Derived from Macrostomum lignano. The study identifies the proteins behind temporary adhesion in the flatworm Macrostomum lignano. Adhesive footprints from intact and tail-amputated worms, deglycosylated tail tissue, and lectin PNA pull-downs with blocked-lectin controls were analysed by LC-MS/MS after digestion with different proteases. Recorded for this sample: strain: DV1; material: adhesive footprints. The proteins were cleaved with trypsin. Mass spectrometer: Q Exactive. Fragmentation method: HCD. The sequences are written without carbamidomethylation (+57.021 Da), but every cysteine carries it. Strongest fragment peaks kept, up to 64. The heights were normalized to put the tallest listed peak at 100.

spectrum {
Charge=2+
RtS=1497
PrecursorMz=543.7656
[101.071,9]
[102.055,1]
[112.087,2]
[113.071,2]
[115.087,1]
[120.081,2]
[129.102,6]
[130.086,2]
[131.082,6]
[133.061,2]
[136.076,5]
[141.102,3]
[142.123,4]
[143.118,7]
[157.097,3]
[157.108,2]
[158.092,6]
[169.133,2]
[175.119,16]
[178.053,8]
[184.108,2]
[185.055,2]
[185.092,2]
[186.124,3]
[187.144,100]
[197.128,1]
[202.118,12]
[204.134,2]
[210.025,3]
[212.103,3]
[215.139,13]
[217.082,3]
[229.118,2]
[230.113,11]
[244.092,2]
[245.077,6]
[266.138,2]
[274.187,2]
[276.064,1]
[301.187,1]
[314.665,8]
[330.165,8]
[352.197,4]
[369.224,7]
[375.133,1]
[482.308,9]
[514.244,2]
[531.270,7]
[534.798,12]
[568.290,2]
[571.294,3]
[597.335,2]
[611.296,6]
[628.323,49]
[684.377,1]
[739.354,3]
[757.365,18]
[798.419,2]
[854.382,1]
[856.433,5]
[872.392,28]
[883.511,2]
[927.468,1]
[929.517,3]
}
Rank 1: TIDEPPCVR
Match probability: 0.99
Close rivals: none in contention
Modifications: only the fixed ones | Chemical formula: C45H75N13O16S | Explained intensity: 64% | Measured neutral mass: 1085.517 Da
Fragment ions: 175.119: y1 | 274.187: y2 | 531.270: y4 | 266.138: y4++ | 628.323: y5 | 314.665: y5++ | 757.365: y6 | 872.392: y7 | 215.139: b2 | 330.165: b3 | 157.108: y1-H2O | 158.092: y1-NH3 | 514.244: y4-NH3 | 611.296: y5-NH3 | 739.354: y6-H2O | 854.382: y7-H2O | 197.128: b2-H2O | 187.144: a2 | 217.082: int DE-CO | 229.118: int ID | 245.077: int DE | 102.055: immonium E | 112.087: immonium R-NH3
Probably mixed in: RGGSVNLNLR, charge 2, m/z 543.31; its peaks: 571.294: b6 | 684.377: b7 | 798.419: b8 | 929.517: y9